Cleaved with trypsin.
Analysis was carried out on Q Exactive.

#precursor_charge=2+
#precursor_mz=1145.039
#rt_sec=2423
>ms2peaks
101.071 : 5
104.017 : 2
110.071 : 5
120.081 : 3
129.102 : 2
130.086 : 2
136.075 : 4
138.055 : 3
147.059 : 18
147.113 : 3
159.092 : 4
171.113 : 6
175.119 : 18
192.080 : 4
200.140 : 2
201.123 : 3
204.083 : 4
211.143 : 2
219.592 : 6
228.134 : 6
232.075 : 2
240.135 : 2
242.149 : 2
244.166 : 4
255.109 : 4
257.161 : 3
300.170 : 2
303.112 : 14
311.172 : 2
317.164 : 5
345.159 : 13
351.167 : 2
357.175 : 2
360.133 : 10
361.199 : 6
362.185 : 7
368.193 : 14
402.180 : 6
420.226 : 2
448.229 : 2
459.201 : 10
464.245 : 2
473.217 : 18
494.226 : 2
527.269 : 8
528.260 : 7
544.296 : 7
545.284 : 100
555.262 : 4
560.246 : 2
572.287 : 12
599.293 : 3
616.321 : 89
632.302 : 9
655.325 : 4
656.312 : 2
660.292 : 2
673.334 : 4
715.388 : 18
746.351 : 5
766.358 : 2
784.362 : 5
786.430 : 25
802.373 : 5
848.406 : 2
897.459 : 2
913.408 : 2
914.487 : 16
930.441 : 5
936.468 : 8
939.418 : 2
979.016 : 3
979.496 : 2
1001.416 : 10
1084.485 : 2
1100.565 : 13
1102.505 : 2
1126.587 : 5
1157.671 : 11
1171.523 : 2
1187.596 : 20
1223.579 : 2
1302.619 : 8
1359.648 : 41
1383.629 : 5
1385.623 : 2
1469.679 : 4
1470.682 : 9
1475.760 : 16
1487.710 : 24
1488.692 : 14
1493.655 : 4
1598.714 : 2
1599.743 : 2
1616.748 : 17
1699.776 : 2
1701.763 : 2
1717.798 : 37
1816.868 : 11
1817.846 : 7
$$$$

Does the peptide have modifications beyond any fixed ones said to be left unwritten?
Yes. To report: propionamide on C3.

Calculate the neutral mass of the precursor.
Result 2288.063 Da; calc: (m/z − 1.00728) × 2.

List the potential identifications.
* LGC(+71.04)QVTEQGDSWQAVAPSWR (0.99)

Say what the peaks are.
545.28 -> y4, 616.32 -> y5, 1359.65 -> y12, 1717.80 -> y15, 786.43 -> y7, 1487.71 -> y13, 1187.60 -> y10, 473.22 -> b4, 715.39 -> y6, 175.12 -> y1, 1616.75 -> y14, 914.49 -> y8, 303.11 -> internal C(+71.04)Q, 345.16 -> b3, 1100.57 -> y9, 572.29 -> b5, 1816.87 -> y16, 360.13 -> internal GC(+71.04)Q, 459.20 -> internal GC(+71.04)QV, 1470.68 -> y13-NH3, 1302.62 -> y11, 527.27 -> y4-H2O, 528.26 -> y4-NH3, 544.30 -> a5, 171.11 -> b2, 402.18 -> internal C(+71.04)QV, 228.13 -> internal QV, 361.20 -> y2, 317.16 -> a3, 802.37 -> b7, 101.07 -> imm(Q), 784.36 -> b7-H2O, 930.44 -> b8, 673.33 -> b6, 159.09 -> imm(W), 555.26 -> b5-NH3, 655.33 -> b6-H2O, 599.29 -> y5-NH3, 201.12 -> internal VT, 232.08 -> internal GC(+71.04), 1084.49 -> b10-H2O, 656.31 -> b6-NH3, 897.46 -> y8-NH3, 448.23 -> y3, 1699.78 -> y15-H2O, 200.14 -> internal QV-CO, 913.41 -> b8-NH3, 242.15 -> internal AVA

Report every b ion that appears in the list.
b2, b3, b4, b5, b6, b7 and b8.

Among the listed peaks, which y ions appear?
y1, y2, y3, y4, y5, y6, y7, y8, y9, y10, y11, y12, y13, y14, y15 and y16.

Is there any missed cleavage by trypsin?
There are none.